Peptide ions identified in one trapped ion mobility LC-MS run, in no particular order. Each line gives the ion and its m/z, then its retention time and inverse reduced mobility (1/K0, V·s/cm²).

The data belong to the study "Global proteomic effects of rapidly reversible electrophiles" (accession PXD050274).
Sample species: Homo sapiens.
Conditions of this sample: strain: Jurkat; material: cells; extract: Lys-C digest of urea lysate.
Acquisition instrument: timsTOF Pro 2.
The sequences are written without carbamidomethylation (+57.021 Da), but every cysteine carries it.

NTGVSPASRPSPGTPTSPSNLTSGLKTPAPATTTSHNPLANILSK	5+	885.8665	35.2	1.075
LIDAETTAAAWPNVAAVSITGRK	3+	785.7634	39.1	1.049
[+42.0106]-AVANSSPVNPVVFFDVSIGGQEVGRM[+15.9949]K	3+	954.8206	50.1	1.143
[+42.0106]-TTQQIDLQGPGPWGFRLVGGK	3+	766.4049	44.4	0.917
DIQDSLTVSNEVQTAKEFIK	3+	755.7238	40.4	0.974
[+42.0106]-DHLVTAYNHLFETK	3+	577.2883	35.7	0.852
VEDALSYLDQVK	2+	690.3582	37.6	0.961
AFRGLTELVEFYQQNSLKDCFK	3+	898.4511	44.5	1.052
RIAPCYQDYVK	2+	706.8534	25.8	0.971
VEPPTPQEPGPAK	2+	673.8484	21.8	0.922
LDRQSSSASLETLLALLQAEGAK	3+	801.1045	48.9	1.023
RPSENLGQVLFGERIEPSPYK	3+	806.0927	35.6	1.016
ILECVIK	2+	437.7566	28.4	0.761
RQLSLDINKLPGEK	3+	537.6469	28.7	0.801
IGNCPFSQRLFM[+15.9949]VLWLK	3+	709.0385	47.8	0.875
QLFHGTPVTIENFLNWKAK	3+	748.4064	42.1	0.999
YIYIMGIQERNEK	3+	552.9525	31.6	0.819
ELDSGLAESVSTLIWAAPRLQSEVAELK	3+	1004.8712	53.9	1.051
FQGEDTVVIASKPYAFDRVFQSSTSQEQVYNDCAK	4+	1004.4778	37.5	0.969